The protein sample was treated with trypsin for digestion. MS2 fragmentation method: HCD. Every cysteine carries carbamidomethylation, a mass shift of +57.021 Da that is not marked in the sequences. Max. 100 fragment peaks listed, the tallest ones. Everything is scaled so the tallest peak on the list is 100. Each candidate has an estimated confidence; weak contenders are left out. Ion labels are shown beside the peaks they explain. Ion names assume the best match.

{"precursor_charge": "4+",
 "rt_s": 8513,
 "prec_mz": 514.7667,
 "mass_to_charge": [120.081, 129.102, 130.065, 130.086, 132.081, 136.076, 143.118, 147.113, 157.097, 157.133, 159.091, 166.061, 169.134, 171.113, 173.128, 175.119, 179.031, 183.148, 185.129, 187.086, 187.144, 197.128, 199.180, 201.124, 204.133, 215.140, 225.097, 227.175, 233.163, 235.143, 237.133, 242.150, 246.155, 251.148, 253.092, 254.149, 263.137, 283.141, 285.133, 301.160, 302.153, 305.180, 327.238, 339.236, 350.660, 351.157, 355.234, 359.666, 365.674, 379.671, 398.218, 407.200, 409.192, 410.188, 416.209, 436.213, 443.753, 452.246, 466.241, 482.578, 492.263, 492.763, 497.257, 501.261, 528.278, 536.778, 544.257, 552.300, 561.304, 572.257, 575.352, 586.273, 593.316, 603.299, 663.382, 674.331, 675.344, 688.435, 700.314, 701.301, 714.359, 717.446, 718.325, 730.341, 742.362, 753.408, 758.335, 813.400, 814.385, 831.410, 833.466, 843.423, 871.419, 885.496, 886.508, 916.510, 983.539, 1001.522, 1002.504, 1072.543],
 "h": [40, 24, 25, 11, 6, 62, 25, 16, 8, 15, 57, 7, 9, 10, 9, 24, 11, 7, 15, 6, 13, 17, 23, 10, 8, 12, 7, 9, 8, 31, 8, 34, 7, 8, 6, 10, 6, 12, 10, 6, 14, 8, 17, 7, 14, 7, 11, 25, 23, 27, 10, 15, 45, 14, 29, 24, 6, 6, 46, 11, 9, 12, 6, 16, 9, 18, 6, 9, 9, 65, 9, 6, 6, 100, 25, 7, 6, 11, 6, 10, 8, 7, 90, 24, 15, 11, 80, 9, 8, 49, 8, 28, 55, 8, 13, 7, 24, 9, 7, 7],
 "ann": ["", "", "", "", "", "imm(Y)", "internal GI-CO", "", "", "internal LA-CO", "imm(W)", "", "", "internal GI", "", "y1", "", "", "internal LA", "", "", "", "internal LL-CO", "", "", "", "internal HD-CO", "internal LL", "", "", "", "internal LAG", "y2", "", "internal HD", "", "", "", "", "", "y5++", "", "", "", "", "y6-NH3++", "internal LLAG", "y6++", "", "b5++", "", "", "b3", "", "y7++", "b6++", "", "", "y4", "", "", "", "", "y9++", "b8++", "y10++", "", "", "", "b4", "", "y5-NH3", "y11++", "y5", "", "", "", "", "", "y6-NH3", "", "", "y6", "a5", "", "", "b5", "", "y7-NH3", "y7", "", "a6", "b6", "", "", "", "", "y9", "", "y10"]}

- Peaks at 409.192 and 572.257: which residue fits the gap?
  The separation is 163.065, consistent with tyrosine (Y) at residue mass 163.063.

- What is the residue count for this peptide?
  Residues: 17.

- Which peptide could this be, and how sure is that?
  RHDYWLLAGIIN[Deamidated]HGYAR, probability 99%

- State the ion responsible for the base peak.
  The signal at m/z 603.299 corresponds to y5, namely the last 5 residues (HGYAR), charge 1+.

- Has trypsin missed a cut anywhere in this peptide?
  1 missed, following R1.

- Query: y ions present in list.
  y1, y2, y4, y5, y6, y7, y9, y10 and y11.

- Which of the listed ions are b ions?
  b3, b4, b5, b6 and b8.